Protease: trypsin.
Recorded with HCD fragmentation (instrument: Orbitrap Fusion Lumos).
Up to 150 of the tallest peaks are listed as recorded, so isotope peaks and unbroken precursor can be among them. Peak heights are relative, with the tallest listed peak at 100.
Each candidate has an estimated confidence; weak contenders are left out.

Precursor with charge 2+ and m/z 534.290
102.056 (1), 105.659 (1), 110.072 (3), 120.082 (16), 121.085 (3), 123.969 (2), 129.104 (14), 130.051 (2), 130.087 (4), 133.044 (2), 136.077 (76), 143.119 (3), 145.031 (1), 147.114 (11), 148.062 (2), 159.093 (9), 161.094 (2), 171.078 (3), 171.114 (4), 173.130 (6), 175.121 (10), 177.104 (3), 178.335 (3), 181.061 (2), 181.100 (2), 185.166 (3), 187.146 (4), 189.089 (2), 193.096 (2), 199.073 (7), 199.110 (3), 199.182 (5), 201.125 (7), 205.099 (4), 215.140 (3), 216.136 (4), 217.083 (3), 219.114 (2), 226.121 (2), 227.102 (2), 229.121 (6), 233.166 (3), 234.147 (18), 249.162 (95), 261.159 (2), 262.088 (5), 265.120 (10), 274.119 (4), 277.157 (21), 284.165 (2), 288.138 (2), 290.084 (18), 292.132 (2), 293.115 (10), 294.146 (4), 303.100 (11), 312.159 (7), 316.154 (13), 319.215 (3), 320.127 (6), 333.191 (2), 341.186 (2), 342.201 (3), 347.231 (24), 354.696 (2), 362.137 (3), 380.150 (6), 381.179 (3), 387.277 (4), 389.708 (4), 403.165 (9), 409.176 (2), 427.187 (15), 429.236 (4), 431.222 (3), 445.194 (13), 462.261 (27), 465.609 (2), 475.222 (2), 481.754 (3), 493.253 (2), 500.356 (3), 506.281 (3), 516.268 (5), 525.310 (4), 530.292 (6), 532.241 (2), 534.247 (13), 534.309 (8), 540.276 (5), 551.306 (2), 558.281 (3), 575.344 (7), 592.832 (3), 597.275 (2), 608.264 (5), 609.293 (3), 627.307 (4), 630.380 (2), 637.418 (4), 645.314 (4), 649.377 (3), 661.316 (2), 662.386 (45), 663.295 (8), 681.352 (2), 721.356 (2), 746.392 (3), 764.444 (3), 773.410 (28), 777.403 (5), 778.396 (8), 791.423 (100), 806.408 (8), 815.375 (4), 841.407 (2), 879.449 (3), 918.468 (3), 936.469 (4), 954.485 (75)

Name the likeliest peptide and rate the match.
{"IYESIDLSK": "almost certain"}

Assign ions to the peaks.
{"102.06": "immonium E", "129.10": "y1-H2O", "130.09": "y1-NH3", "136.08": "immonium Y", "147.11": "y1", "173.13": "SI-CO internal", "189.09": "ES-CO internal", "199.07": "ES-H2O internal", "201.13": "SI internal", "216.14": "y2-H2O", "217.08": "ES internal", "229.12": "ID internal", "234.15": "y2", "249.16": "a2", "265.12": "YE-CO internal", "277.16": "b2", "293.12": "YE internal", "316.15": "SID internal", "347.23": "y3", "362.14": "YES-H2O internal", "380.15": "YES internal", "429.24": "SIDL internal", "445.19": "ESID internal", "462.26": "y4", "475.22": "b4-H2O", "575.34": "y5", "773.41": "y7-H2O", "791.42": "y7", "936.47": "y8-H2O", "954.49": "y8"}

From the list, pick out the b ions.
b2.

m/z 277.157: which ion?
m/z 277.157 is b2: the first 2 residues (IY), charge 1+.

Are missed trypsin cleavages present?
Missed cleavages: none.